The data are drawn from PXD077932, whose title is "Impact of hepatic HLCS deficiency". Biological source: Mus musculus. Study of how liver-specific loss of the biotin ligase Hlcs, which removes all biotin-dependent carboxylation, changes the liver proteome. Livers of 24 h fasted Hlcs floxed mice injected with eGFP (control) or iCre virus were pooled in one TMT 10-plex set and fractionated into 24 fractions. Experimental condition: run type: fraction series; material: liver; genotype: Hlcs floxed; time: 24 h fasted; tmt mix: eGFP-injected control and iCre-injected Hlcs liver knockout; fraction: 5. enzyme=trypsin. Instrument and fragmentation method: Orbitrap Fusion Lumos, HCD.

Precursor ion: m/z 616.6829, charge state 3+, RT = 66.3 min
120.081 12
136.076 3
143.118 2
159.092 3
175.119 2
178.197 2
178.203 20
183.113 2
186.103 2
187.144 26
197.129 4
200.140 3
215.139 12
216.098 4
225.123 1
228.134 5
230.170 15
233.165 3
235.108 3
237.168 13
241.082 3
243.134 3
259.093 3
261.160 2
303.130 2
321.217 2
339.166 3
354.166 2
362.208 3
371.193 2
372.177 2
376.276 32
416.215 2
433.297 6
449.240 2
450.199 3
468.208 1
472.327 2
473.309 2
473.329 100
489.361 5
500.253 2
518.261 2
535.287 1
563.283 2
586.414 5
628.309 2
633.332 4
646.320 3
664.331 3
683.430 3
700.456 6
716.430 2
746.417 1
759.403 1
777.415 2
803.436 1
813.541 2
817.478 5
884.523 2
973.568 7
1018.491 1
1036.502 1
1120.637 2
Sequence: TLFSSQIEELNLPK[TMT6plex]
Certainty: confident, 99%
Other contenders: none
PTMs: a TMT 6/10/11-plex tag on K14; Error: +1.4 ppm; Species: Mus musculus; Measured neutral mass: 1847.027 Da
Labelled peaks: 376.276 -> y1 +K[TMT6plex] | 473.329 -> y2 +P | 237.168 -> y2 2+ | 586.414 -> y3 +L | 700.456 -> y4 +N | 813.541 -> y5 +L | 215.139 -> b2 +TL | 362.208 -> b3 +F | 449.240 -> b4 +S | 664.331 -> b6 +SQ | 777.415 -> b7 +I | 683.430 -> y4-NH3 | 197.129 -> b2-H2O | 518.261 -> b5-H2O | 646.320 -> b6-H2O | 759.403 -> b7-H2O | 187.144 -> a2 | 200.140 -> int. LN-CO | 216.098 -> int. SQ | 225.123 -> int. IE-H2O | 228.134 -> int. LN | 233.165 -> int. LF-CO | 235.108 -> int. FS | 241.082 -> int. EE-H2O | 243.134 -> int. IE | 259.093 -> int. EE | 261.160 -> int. LF | 303.130 -> int. SSQ | 354.166 -> int. IEE-H2O | 371.193 -> int. QIE | 372.177 -> int. IEE | 416.215 -> int. SSQI | 450.199 -> int. FSSQ | 120.081 -> Imm-F | 230.170 -> intact tag